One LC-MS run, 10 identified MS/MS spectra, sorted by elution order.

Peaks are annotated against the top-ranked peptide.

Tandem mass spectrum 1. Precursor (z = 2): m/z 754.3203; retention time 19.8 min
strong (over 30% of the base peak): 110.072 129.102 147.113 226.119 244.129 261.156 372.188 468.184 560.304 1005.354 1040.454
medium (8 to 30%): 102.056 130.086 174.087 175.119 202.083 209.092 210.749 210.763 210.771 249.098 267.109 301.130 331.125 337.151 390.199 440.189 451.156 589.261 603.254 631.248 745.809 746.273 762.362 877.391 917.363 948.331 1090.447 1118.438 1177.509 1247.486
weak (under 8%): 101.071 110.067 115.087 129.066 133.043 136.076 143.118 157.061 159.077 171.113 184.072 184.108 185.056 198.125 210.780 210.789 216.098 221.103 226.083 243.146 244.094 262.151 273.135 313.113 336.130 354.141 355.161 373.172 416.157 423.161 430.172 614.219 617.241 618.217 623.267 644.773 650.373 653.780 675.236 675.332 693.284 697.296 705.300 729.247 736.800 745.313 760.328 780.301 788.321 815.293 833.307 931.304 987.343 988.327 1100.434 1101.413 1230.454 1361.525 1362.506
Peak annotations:
* 147.11 = y1 +K
* 261.16 = y2 +N
* 390.20 = y3 +E
* 560.30 = y5 +GI
* 675.33 = y6 +D
* 762.36 = y7 +S
* 877.39 = y8 +D
* 1040.45 = y9 +Y
* 1177.51 = y10 +H
* 589.26 = y10++
* 653.78 = y11++ +E
* 697.30 = y12++ +S
* 202.08 = b2 +NS
* 331.13 = b3 +E
* 468.18 = b4 +H
* 631.25 = b5 +Y
* 746.27 = b6 +D
* 833.31 = b7 +S
* 948.33 = b8 +D
* 1005.35 = b9 +G
* 1118.44 = b10 +I
* 1247.49 = b11 +E
* 1361.53 = b12 +N
* 129.10 = y1-H2O
* 130.09 = y1-NH3
* 243.15 = y2-H2O
* 244.13 = y2-NH3
* 372.19 = y3-H2O
* 373.17 = y3-NH3
* 644.77 = y11-H2O++
* 184.07 = b2-H2O
* 185.06 = b2-NH3
* 313.11 = b3-H2O
* 451.16 = b4-NH3
* 614.22 = b5-NH3
* 729.25 = b6-NH3
* 815.29 = b7-H2O
* 931.30 = b8-NH3
* 987.34 = b9-H2O
* 988.33 = b9-NH3
* 1100.43 = b10-H2O
* 1101.41 = b10-NH3
* 1230.45 = b11-NH3
* 174.09 = a2
* 440.19 = a4
* 603.25 = a5
* 1090.45 = a10
* 745.31 = precursor-H2O++
* 745.81 = precursor-NH3++
* 143.12 = int. GI-CO
* 171.11 = int. GI
* 216.10 = int. EN-CO
* 226.08 = int. EN-H2O
* 244.09 = int. EN
* 249.10 = int. EH-H2O
* 267.11 = int. EH
* 273.14 = int. HY-CO
* 301.13 = int. HY
* 336.13 = int. SEH-H2O
* 354.14 = int. SEH
* 416.16 = int. HYD
* 430.17 = int. EHY
* 102.06 = imm E
* 110.07 = imm H
* 136.08 = imm Y
Proposed peptide: NSEHYDSDGIENK (firm, 99%)

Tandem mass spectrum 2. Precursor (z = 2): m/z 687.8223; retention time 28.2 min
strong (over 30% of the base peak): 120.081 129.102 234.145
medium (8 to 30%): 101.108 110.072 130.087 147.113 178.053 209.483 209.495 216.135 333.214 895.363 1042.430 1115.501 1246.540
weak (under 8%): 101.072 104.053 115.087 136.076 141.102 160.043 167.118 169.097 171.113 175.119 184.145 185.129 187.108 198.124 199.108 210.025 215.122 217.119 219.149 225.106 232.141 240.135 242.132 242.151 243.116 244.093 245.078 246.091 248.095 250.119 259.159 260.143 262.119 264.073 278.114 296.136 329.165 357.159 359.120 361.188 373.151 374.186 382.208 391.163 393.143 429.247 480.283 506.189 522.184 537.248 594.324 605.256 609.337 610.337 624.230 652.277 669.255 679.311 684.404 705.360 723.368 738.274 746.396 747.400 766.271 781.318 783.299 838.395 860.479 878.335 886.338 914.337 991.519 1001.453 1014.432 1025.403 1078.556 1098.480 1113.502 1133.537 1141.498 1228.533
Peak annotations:
* 147.11 = y1 +K
* 234.15 = y2 +S
* 333.21 = y3 +V
* 480.28 = y4 +F
* 594.32 = y5 +N
* 723.37 = y6 +E
* 838.40 = y7 +D
* 1001.45 = y8 +Y
* 1115.50 = y9 +N
* 1246.54 = y10 +M
* 260.14 = b2 +KM
* 374.19 = b3 +N
* 537.25 = b4 +Y
* 652.28 = b5 +D
* 781.32 = b6 +E
* 391.16 = b6++
* 895.36 = b7 +N
* 1042.43 = b8 +F
* 1141.50 = b9 +V
* 1228.53 = b10 +S
* 129.10 = y1-H2O
* 130.09 = y1-NH3
* 216.14 = y2-H2O
* 217.12 = y2-NH3
* 705.36 = y6-H2O
* 1098.48 = y9-NH3
* 242.13 = b2-H2O
* 243.12 = b2-NH3
* 357.16 = b3-NH3
* 878.34 = b7-NH3
* 1025.40 = b8-NH3
* 101.11 = a1
* 1014.43 = a8
* 1113.50 = a9
* 679.31 = precursor-NH3++
* 169.10 = int. VS-H2O
* 187.11 = int. VS
* 244.09 = int. EN
* 245.08 = int. DE
* 246.09 = int. MN
* 250.12 = int. NY-CO
* 262.12 = int. NF
* 278.11 = int. NY
* 359.12 = int. DEN
* 361.19 = int. NFV
* 393.14 = int. NYD
* 506.19 = int. DENF
* 522.18 = int. NYDE
* 104.05 = imm M
* 120.08 = imm F
* 136.08 = imm Y
Proposed peptide: KMNYDENFVSK (firm, 99%)

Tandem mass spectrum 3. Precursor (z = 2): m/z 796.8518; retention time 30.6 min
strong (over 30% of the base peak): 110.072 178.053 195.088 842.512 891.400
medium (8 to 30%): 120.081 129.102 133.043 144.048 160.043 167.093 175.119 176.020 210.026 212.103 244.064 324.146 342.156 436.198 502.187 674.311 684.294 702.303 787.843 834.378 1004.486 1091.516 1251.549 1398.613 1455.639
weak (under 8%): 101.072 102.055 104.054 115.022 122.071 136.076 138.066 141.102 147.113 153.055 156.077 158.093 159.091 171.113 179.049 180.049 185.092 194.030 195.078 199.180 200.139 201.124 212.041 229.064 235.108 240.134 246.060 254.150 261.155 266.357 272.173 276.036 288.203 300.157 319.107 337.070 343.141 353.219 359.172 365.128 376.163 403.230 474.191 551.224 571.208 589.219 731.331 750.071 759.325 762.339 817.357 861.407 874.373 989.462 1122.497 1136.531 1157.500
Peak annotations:
* 175.12 = y1 +R
* 436.20 = y3 +C(cam)T
* 551.22 = y4 +D
* 834.38 = y7 +PSV
* 891.40 = y8 +G
* 1004.49 = y9 +L
* 1091.52 = y10 +S
* 1251.55 = y11 +C(cam)
* 1398.61 = y12 +F
* 1455.64 = y13 +G
* 195.09 = b2 +HG
* 342.16 = b3 +F
* 502.19 = b4 +C(cam)
* 589.22 = b5 +S
* 702.30 = b6 +L
* 759.33 = b7 +G
* 1157.50 = b11
* 158.09 = y1-NH3
* 817.36 = y7-NH3
* 874.37 = y8-NH3
* 324.15 = b3-H2O
* 571.21 = b5-H2O
* 684.29 = b6-H2O
* 167.09 = a2
* 474.19 = a4
* 674.31 = a6
* 731.33 = a7
* 787.84 = precursor-H2O++
* 171.11 = int. LG
* 185.09 = int. PS
* 201.12 = int. SL
* 365.13 = int. GFC(cam)
* 110.07 = imm H
* 120.08 = imm F
* 133.04 = imm C(cam)
Proposed peptide: HGFC(cam)SLGPSVDC(cam)TR (firm, 99%)

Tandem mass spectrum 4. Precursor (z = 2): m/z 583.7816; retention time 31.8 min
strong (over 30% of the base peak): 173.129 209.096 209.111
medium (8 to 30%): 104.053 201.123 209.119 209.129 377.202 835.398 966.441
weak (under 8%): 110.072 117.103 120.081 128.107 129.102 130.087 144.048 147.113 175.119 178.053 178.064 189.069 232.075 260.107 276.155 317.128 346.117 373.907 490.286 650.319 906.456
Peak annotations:
* 147.11 = y1 +K
* 276.16 = y2 +E
* 377.20 = y3 +T
* 490.29 = y4 +L
* 650.32 = y5 +C(cam)
* 835.40 = y7 +GQ
* 966.44 = y8 +M
* 201.12 = b2 +SI
* 129.10 = y1-H2O
* 130.09 = y1-NH3
* 173.13 = a2
* 189.07 = int. MG
* 317.13 = int. MGQ
* 346.12 = int. GQC(cam)
* 104.05 = imm M
Proposed peptide: SIMGQC(cam)LTEK (firm, 99%)

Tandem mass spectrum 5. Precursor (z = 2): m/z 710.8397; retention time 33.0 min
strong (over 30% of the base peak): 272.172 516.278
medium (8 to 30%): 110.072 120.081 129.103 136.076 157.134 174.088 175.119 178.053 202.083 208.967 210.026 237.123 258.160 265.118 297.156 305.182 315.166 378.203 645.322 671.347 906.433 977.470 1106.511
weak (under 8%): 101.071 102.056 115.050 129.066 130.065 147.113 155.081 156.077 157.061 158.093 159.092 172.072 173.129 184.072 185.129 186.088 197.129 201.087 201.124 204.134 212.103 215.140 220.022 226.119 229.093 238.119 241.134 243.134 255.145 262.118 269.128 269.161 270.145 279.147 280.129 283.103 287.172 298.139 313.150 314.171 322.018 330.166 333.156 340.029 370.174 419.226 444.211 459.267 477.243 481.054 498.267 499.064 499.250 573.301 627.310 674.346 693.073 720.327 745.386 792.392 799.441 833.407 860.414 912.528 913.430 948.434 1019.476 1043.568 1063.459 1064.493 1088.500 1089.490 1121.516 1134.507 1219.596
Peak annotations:
* 147.11 = y1 +K
* 204.13 = y2 +G
* 305.18 = y3 +T
* 419.23 = y4 +N
* 516.28 = y5 +P
* 645.32 = y6 +E
* 792.39 = y7 +F
* 906.43 = y8 +N
* 977.47 = y9 +A
* 1106.51 = y10 +E
* 1219.60 = y11 +L
* 202.08 = b2 +NS
* 315.17 = b3 +L
* 444.21 = b4 +E
* 129.10 = y1-H2O
* 498.27 = y5-H2O
* 499.25 = y5-NH3
* 627.31 = y6-H2O
* 1088.50 = y10-H2O
* 1089.49 = y10-NH3
* 184.07 = b2-H2O
* 297.16 = b3-H2O
* 298.14 = b3-NH3
* 174.09 = a2
* 287.17 = a3
* 313.15 = int. PNT
* 314.17 = int. LEA
* 330.17 = int. SLE
* 333.16 = int. ANF
* 370.17 = int. PNTG
* 102.06 = imm E
* 120.08 = imm F
Proposed peptide: NSLEANFEPNTGK (firm, 99%)

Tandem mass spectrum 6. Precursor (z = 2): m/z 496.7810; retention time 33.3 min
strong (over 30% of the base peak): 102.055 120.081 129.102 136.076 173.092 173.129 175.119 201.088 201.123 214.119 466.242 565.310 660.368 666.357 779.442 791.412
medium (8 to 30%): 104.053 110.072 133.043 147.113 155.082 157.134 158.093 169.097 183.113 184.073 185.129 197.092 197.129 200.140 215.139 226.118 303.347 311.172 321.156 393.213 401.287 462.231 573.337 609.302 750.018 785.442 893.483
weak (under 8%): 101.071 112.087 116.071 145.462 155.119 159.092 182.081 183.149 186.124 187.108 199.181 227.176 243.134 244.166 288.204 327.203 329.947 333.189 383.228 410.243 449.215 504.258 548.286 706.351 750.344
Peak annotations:
* 175.12 = y1 +R
* 466.24 = y4 +GAY
* 565.31 = y5 +V
* 666.36 = y6 +T
* 779.44 = y7 +L
* 893.48 = y8 +N
* 214.12 = b2 +VN
* 327.20 = b3 +L
* 158.09 = y1-NH3
* 321.16 = y2-NH3
* 449.22 = y4-NH3
* 548.29 = y5-NH3
* 197.09 = b2-NH3
* 410.24 = b4-H2O
* 186.12 = a2
* 112.09 = imm R-NH3
* 136.08 = imm Y
Proposed peptide: VNLTVGAYR (firm, 99%)

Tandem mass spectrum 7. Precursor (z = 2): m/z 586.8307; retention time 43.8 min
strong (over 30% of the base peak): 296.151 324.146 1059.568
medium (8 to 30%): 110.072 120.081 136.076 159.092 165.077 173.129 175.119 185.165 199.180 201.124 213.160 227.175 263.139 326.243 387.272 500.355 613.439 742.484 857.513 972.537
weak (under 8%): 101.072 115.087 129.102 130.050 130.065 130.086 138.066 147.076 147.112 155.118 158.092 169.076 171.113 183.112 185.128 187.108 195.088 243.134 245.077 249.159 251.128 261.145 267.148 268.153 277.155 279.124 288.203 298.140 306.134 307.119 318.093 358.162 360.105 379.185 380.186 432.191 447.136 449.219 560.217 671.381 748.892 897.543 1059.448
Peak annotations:
* 175.12 = y1 +R
* 288.20 = y2 +I
* 387.27 = y3 +V
* 500.36 = y4 +I
* 613.44 = y5 +L
* 742.48 = y6 +E
* 857.51 = y7 +D
* 972.54 = y8 +D
* 1059.57 = y9 +S
* 201.12 = b2 +IS
* 560.22 = b5 +DDE
* 158.09 = y1-NH3
* 183.11 = b2-H2O
* 298.14 = b3-H2O
* 173.13 = a2
* 318.09 = int. SDD
* 326.24 = int. LIV
* 358.16 = int. DEL
* 360.11 = int. DDE
* 447.14 = int. SDDE
Proposed peptide: ISDDELIVIR (firm, 99%)

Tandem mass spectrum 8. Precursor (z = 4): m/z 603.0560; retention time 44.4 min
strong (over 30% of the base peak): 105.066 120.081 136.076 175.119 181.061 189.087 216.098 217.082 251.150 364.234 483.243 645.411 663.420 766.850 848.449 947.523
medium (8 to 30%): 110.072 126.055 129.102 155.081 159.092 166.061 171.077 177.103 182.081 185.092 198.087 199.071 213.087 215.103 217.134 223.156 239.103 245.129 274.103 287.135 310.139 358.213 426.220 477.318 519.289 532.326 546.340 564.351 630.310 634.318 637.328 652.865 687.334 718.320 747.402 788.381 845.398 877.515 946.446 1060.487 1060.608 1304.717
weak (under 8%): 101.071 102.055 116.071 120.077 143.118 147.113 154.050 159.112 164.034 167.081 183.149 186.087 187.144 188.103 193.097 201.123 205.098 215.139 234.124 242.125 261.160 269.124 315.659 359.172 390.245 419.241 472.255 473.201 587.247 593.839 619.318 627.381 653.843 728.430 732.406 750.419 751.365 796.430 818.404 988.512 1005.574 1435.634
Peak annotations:
* 175.12 = y1 +R
* 426.22 = y4 +GGH
* 483.24 = y5 +G
* 242.13 = y5++
* 630.31 = y6 +F
* 315.66 = y6++
* 687.33 = y7 +G
* 788.38 = y8 +T
* 845.40 = y9 +G
* 946.45 = y10 +T
* 1060.49 = y11 +N
* 1435.63 = y14 +PDY
* 718.32 = y14++
* 766.85 = y15++ +P
* 251.15 = b2 +LH
* 364.23 = b3 +L
* 477.32 = b4 +L
* 564.35 = b5 +S
* 663.42 = b6 +V
* 877.52 = b8 +VD
* 205.10 = y4-NH3++
* 546.34 = b5-H2O
* 645.41 = b6-H2O
* 223.16 = a2
* 185.09 = int. DP-CO
* 188.10 = int. NT-CO
* 198.09 = int. NT-H2O
* 201.12 = int. LS
* 213.09 = int. DP
* 215.10 = int. VD
* 216.10 = int. NT
* 310.14 = int. DPP
* 473.20 = int. PPDY
* 587.25 = int. PPDYN
* 110.07 = imm H
* 120.08 = imm F
* 136.08 = imm Y
Proposed peptide: LHLLSVVDPPDYNTGTGFGGGHR (firm, 99%)

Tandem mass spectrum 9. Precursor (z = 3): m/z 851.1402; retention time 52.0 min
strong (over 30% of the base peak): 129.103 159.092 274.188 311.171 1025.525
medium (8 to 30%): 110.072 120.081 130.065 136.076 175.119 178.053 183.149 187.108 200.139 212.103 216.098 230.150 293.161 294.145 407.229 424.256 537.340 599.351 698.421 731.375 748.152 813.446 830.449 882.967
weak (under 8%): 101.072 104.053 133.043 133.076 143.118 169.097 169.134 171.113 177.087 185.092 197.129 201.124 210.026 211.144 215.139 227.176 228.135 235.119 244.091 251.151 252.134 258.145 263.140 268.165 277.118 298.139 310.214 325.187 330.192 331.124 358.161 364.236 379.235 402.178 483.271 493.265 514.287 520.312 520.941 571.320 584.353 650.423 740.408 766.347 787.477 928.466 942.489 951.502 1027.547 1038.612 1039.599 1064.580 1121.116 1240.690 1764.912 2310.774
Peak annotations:
* 175.12 = y1 +R
* 274.19 = y2 +V
* 599.35 = y5 +PLD
* 698.42 = y6 +V
* 813.45 = y7 +D
* 407.23 = y7++
* 928.47 = y8 +D
* 1025.53 = y9 +P
* 1764.91 = y16
* 882.97 = y16++
* 951.50 = y17++ +H
* 1064.58 = y19++ +LL
* 1121.12 = y20++ +L
* 212.10 = b2 +NP
* 311.17 = b3 +V
* 424.26 = b4 +L
* 537.34 = b5 +L
* 650.42 = b6 +L
* 787.48 = b7 +H
* 942.49 = y17-H2O++
* 293.16 = b3-H2O
* 294.15 = b3-NH3
* 520.31 = b5-NH3
* 143.12 = int. LG-CO
* 169.13 = int. PV-CO
* 171.11 = int. LG
* 183.15 = int. PL-CO
* 197.13 = int. PV
* 211.14 = int. PL
* 227.18 = int. LL
* 228.14 = int. LGG
* 230.15 = int. TK
* 235.12 = int. HP
* 251.15 = int. LH
* 268.17 = int. PLG
* 310.21 = int. PVL
* 325.19 = int. PLGG
* 364.24 = int. LLH
* 402.18 = int. GGWT
* 110.07 = imm H
* 159.09 = imm W
Proposed peptide: NPVLLLHPLGGWTKPDDVPLDVR (firm, 99%)

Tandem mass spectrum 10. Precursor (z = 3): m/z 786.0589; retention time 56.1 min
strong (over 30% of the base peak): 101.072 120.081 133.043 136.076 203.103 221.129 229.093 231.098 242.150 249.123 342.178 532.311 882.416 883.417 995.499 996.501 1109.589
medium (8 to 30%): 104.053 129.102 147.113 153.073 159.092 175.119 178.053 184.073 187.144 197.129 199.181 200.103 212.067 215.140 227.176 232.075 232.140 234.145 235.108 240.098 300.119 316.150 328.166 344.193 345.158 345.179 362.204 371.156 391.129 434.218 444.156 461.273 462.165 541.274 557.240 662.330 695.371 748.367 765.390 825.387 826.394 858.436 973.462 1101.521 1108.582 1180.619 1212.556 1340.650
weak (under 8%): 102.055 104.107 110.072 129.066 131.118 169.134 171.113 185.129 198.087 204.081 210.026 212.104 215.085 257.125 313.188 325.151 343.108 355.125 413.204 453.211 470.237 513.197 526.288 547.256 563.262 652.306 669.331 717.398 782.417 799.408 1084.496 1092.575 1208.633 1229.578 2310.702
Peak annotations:
* 147.11 = y1 +K
* 234.15 = y2 +S
* 362.20 = y3 +Q
* 461.27 = y4 +V
* 532.31 = y5 +A
* 695.37 = y6 +Y
* 858.44 = y7 +Y
* 973.46 = y8 +D
* 1101.52 = y9 +Q
* 1229.58 = y10 +Q
* 229.09 = b2 +NN
* 342.18 = b3 +L
* 470.24 = b4 +Q
* 541.27 = b5 +A
* 669.33 = b6 +Q
* 782.42 = b7 +L
* 129.10 = y1-H2O
* 344.19 = y3-H2O
* 345.18 = y3-NH3
* 1084.50 = y9-NH3
* 1212.56 = y10-NH3
* 212.07 = b2-NH3
* 325.15 = b3-NH3
* 453.21 = b4-NH3
* 652.31 = b6-NH3
* 765.39 = b7-NH3
* 996.50 = b9-H2O
* 313.19 = int. LQA
* 513.20 = int. DYYA
* 101.07 = imm Q
* 104.05 = imm M
* 136.08 = imm Y
Proposed peptide: NNLQAQLMTLQQDYYAVQSK (firm, 99%)
Another precursor seems to contribute: TEC(cam)ALLGYVEAMGR, 2+, precursor 785.37. Ions: y1 175.12, b2 231.10, y2 232.14, b3 391.13, y4 434.22, b4 462.17, y5 563.26, y6 662.33, y8 882.42, y9 995.50, y10 1108.58

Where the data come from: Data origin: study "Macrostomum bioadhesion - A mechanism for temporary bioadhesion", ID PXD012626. Organism(s): Macrostomum lignano. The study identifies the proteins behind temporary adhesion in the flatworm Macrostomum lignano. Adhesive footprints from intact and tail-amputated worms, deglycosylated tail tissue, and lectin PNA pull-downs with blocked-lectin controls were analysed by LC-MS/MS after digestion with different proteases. Sample conditions: strain: DV1; material: tail tissue; extract: deglycosylated. Digest: trypsin. Tandem mass spectra were obtained on Q Exactive by means of HCD fragmentation.